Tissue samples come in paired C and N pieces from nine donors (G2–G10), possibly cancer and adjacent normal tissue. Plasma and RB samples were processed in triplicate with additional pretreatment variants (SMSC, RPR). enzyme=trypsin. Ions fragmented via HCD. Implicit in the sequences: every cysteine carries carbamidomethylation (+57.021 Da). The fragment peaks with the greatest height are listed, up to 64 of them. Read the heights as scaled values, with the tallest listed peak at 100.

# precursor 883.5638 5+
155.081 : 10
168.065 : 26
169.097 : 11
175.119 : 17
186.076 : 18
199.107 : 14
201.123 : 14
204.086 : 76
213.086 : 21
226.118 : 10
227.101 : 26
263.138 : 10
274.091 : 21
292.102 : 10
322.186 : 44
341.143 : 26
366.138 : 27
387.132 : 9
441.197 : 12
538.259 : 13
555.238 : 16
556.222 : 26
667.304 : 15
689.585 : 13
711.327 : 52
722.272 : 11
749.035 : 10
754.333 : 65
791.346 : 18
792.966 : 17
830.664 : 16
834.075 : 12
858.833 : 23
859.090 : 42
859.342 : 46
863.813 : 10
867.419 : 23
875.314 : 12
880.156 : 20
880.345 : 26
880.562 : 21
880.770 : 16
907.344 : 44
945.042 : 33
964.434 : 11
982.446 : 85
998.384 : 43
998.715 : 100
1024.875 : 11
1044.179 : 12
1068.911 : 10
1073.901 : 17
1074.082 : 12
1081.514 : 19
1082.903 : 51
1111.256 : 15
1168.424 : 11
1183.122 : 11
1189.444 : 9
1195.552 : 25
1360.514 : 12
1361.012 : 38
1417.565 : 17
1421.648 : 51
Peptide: DSDGDGRGDACKDDFDHDSVPDIDDICPENVDISETDFR [probable]
Molecular formula: C178H265N51O77S2; Precursor error: -0.1 ppm; Bond coverage: 17 of 38; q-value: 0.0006; Order not fixed by the main ion series: D1-D9, A10-D16, H17-V20, P21-D22, P28-E29, T36-D37
Peak annotations:
155.081 : 10 = ?
168.065 : 26 = ?
169.097 : 11 = ?
175.119 : 17 = y1
186.076 : 18 = ?
199.107 : 14 = internal PE-CO
201.123 : 14 = internal IS
204.086 : 76 = ?
213.086 : 21 = internal PD
226.118 : 10 = ?
227.101 : 26 = internal PE
263.138 : 10 = ?
274.091 : 21 = ?
292.102 : 10 = ?
322.186 : 44 = y2
341.143 : 26 = internal PEN
366.138 : 27 = ?
387.132 : 9 = internal CPE
441.197 : 12 = internal PDID
538.259 : 13 = y4
555.238 : 16 = internal PENVD
556.222 : 26 = internal PDIDD
667.304 : 15 = y5
689.585 : 13 = ?
711.327 : 52 = y12^2
722.272 : 11 = b20^3
749.035 : 10 = ?
754.333 : 65 = y6
791.346 : 18 = y13^2
792.966 : 17 = b22^3
830.664 : 16 = b23^3
834.075 : 12 = ?
858.833 : 23 = ?
859.090 : 42 = ?
859.342 : 46 = ?
863.813 : 10 = b16^2
867.419 : 23 = y7
875.314 : 12 = b9
880.156 : 20 = p-NH3^5
880.345 : 26 = ?
880.562 : 21 = ?
880.770 : 16 = ?
907.344 : 44 = b25^3
945.042 : 33 = b26^3
964.434 : 11 = y8-H2O
982.446 : 85 = y8
998.384 : 43 = b27^3
998.715 : 100 = b27^3 M+1
1024.875 : 11 = ?
1044.179 : 12 = ?
1068.911 : 10 = ?
1073.901 : 17 = b20-H2O^2
1074.082 : 12 = ?
1081.514 : 19 = y9
1082.903 : 51 = b20^2
1111.256 : 15 = ?
1168.424 : 11 = ?
1183.122 : 11 = b32^3
1189.444 : 9 = ?
1195.552 : 25 = y10
1360.514 : 12 = b25^2
1361.012 : 38 = b25^2 M+1
1417.565 : 17 = ?
1421.648 : 51 = y12